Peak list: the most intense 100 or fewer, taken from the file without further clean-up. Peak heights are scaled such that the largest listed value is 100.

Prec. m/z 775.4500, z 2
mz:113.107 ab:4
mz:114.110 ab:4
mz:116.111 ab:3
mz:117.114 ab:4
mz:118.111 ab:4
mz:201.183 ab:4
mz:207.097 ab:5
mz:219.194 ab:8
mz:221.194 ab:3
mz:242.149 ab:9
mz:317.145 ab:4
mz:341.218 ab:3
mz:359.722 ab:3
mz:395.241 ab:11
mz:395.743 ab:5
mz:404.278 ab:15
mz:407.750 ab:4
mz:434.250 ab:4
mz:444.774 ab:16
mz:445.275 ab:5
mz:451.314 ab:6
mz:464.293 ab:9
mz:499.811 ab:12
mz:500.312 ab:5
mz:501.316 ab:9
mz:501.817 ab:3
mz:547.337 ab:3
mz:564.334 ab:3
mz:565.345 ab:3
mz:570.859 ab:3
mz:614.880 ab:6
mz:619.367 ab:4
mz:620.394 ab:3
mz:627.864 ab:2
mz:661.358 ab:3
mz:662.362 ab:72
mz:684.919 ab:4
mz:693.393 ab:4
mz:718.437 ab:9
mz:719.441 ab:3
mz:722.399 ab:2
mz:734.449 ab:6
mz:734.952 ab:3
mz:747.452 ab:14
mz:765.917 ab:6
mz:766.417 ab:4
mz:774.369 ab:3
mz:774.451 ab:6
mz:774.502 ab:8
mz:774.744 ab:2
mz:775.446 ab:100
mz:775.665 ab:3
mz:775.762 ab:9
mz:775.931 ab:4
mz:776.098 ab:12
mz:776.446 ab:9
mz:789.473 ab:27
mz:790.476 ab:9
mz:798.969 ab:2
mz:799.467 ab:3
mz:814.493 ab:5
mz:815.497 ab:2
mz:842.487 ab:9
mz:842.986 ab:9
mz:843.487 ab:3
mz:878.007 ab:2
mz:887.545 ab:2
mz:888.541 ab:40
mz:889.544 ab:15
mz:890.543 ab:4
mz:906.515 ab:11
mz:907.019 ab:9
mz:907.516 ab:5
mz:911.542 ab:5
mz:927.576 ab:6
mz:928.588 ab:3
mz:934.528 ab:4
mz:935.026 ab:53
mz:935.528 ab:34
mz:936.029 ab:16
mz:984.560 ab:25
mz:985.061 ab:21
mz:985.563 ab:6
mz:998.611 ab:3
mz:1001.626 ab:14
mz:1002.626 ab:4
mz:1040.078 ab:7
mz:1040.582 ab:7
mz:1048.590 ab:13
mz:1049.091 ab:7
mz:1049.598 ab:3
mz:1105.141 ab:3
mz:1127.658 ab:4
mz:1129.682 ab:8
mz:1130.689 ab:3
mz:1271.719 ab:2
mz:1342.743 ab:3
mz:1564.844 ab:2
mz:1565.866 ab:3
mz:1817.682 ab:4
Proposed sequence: [+304.2054]-PYPVSHNK[+304.2054] (0.90)
Chemical formula: C57[13C]14H112N18[15N]2O18 | Bond coverage: 4 of 7
Assignments: 451.314 (y1 +K[+304.2054]), 789.473 (y4 +SHN), 395.241 (y4²⁺), 888.541 (y5 +V), 444.774 (y5²⁺), 565.345 (b2 +[+304.2054]-PY), 547.337 (b2-H2O), 113.107 (reporter ion), 114.110 (reporter ion), 116.111 (reporter ion), 117.114 (reporter ion), 118.111 (reporter ion), 395.743 (y4²⁺ M+1), 445.275 (y5²⁺ M+1), 790.476 (y4 M+1), 889.544 (y5 M+1), 890.543 (y5 M+2)

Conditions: The sample was taken from Phaeodactylum tricornutum. Sample conditions: material: cells; fraction: fraction 4. Instrument: LTQ Orbitrap Velos.